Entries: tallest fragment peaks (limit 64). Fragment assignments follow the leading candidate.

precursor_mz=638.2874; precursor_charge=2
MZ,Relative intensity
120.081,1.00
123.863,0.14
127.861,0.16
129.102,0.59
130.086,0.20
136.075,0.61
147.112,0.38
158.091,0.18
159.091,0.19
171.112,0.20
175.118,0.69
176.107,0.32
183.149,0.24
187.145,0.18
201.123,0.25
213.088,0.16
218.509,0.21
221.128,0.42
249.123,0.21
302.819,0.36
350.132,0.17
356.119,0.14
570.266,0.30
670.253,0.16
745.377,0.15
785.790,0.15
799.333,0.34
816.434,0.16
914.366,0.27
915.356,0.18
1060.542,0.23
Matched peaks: [(175.118, "y1"), (570.266, "y4"), (799.333, "y7"), (914.366, "y8"), (249.123, "b2"), (158.091, "y1-NH3"), (221.128, "a2"), (120.081, "imm(F)"), (136.075, "imm(Y)")]
Leading candidate: FTIDGGDMTYR (0.99)
Mods: none | Chemical formula: C55H82N14O19S | Calculated monoisotopic mass: 1274.5601 Da | Error: +0.1 ppm | Protein: Membrane protein (PMI0736, B4ET48) | Location: 1147-1157 | Taxon: Proteus mirabilis

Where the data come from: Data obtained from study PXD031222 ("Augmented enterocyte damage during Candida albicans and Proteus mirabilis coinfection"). The study's record names Candida albicans and Proteus mirabilis HI4320. Sample details: strain: HI4320; medium: KBM cell culture medium; treatment: none (unconditioned medium); time: 5 h. Enzyme used for proteolysis: trypsin. Measured on Q Exactive HF.